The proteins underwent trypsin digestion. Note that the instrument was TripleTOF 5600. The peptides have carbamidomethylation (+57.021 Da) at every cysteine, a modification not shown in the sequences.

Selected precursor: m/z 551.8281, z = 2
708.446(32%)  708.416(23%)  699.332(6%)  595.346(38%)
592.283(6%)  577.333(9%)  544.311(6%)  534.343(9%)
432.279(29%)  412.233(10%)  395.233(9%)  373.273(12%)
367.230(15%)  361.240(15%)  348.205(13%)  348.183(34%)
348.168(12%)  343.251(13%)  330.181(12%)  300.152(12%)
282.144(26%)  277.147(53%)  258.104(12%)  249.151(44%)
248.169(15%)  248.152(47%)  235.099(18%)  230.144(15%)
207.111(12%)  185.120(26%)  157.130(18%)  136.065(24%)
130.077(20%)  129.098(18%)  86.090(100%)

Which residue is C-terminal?
Lysine, written K.

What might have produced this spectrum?
[-17.0265]-QVAILYALTK (confidence 0.99)

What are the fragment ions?
595.346,y5
432.279,y4
282.144,b3
708.416,y6
367.230,a4
230.144,y2-H2O
361.240,y3
395.233,b4
577.333,y5-H2O

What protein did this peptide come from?
ATP synthase subunit alpha (atpA, P37808), residues 433 to 442.

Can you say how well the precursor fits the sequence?
The theoretical value, m/z 551.8290, yields a relative error of -1.6 ppm.